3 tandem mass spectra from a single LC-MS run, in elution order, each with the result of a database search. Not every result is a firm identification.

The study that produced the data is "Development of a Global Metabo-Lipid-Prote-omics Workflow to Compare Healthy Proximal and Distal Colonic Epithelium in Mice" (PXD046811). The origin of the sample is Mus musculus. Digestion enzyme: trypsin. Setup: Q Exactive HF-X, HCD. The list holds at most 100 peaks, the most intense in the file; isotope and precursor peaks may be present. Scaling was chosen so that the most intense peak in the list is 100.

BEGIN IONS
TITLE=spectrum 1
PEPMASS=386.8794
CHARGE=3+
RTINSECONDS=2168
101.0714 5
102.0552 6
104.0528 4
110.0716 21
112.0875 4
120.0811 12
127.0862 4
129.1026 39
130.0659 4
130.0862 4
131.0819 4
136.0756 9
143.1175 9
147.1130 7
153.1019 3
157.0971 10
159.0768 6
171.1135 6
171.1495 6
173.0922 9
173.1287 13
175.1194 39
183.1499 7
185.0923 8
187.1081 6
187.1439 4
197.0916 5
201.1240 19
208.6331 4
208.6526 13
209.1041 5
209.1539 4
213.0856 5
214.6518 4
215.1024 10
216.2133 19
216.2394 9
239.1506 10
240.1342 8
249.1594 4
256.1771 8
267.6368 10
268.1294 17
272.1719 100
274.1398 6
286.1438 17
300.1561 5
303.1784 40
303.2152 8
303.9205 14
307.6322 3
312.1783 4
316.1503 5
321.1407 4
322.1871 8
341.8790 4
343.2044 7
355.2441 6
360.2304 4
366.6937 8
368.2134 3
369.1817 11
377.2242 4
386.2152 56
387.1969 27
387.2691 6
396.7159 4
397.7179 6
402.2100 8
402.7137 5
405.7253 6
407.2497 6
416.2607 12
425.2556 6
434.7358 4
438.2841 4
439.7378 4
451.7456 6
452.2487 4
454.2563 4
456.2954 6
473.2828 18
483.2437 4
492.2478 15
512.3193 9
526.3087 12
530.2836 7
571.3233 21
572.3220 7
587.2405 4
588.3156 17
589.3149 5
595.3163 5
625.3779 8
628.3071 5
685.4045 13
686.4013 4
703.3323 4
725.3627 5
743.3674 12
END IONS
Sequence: VRVTDN[Deamidated]GLQR
Match confidence: very high
Interpreted peaks:
m/z 101.0714: imm. Q
m/z 112.0875: imm. R-NH3
m/z 120.0811: b2-NH3++
m/z 175.1194: y1
m/z 208.6331: y3++
m/z 239.1506: b2-NH3
m/z 256.1771: b2
m/z 286.1438: y5-NH3++
m/z 303.1784: y2
m/z 316.1503: int VTD
m/z 355.2441: b3
m/z 416.2607: y3
m/z 438.2841: b4-H2O
m/z 456.2954: b4
m/z 473.2828: y4
m/z 530.2836: y9++
m/z 571.3233: b5
m/z 572.3220: b5 isotope
m/z 588.3156: y5
m/z 589.3149: y5 isotope
m/z 703.3323: y6
m/z 725.3627: b7-H2O
m/z 743.3674: b7

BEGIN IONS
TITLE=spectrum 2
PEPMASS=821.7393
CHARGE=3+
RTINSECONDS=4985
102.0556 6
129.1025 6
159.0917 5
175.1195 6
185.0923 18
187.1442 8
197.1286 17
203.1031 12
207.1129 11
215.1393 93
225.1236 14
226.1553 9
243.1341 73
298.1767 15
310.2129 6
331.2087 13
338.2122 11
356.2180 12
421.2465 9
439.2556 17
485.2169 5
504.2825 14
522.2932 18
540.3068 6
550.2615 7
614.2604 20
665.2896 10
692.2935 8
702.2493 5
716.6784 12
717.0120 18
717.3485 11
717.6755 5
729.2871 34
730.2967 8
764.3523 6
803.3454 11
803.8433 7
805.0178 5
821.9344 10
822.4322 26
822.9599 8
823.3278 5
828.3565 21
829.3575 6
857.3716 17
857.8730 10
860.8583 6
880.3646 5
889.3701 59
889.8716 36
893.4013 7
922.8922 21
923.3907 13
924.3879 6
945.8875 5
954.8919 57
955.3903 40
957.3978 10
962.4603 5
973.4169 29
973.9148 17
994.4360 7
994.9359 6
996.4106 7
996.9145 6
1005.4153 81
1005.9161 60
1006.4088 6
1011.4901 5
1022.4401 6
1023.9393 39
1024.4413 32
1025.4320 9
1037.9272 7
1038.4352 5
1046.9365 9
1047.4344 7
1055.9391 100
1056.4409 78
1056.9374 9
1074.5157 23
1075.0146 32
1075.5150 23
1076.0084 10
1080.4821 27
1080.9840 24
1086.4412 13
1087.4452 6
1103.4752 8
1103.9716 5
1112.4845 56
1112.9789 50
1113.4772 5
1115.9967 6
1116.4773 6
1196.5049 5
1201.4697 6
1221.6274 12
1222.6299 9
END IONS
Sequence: TTLPQDC[Carbamidomethyl]SNPKPIFSSPFN[Deamidated]GVR
Match confidence: high
Interpreted peaks:
m/z 175.1195: y1
m/z 185.0923: b2-H2O
m/z 203.1031: b2
m/z 298.1767: b3-H2O
m/z 331.2087: y3
m/z 716.6784: y19+++
m/z 717.0120: y19+++ isotope
m/z 717.3485: y19+++ 2nd isotope
m/z 1011.4901: y9
m/z 1074.5157: y19++
m/z 1075.0146: y19++ isotope
m/z 1075.5150: y19++ 2nd isotope
m/z 1076.0084: y19++ 3rd isotope
m/z 1221.6274: y11
m/z 1222.6299: y11 isotope

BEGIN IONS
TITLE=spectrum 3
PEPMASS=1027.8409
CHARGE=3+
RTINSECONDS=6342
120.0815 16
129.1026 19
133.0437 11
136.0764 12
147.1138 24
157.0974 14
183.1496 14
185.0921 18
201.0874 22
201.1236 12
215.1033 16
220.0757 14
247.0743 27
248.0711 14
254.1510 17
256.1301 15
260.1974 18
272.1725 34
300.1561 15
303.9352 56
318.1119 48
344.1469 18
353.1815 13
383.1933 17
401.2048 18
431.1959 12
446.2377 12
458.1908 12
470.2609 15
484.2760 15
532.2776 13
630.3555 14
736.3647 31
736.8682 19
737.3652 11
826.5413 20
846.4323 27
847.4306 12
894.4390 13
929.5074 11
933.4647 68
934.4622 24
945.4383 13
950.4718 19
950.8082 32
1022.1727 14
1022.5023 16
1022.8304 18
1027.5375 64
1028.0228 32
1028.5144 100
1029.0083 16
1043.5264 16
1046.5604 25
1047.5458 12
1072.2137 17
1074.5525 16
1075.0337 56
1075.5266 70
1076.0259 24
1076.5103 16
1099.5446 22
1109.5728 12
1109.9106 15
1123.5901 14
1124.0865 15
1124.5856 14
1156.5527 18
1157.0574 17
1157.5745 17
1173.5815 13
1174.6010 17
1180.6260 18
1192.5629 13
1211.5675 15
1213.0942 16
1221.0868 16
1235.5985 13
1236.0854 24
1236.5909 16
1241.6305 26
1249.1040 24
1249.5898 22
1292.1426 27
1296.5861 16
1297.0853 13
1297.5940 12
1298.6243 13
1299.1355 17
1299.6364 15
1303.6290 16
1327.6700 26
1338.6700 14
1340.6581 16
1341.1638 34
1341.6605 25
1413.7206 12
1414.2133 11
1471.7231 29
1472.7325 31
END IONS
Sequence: SPASDTYIVFGEAKIEDLSQQAQLAAAEK as its M+1 isotope
Match confidence: low
Interpreted peaks:
m/z 120.0815: imm. F
m/z 129.1026: y1-H2O
m/z 136.0764: imm. Y
m/z 147.1138: y1
m/z 157.0974: a2
m/z 185.0921: b2
m/z 256.1301: b3
m/z 401.2048: y4-NH3
m/z 458.1908: b5
m/z 929.5074: y9
m/z 1076.5103: b20++
m/z 1123.5901: y21++
m/z 1124.0865: y21++ isotope
m/z 1124.5856: y21++ 2nd isotope
m/z 1249.5898: b12-H2O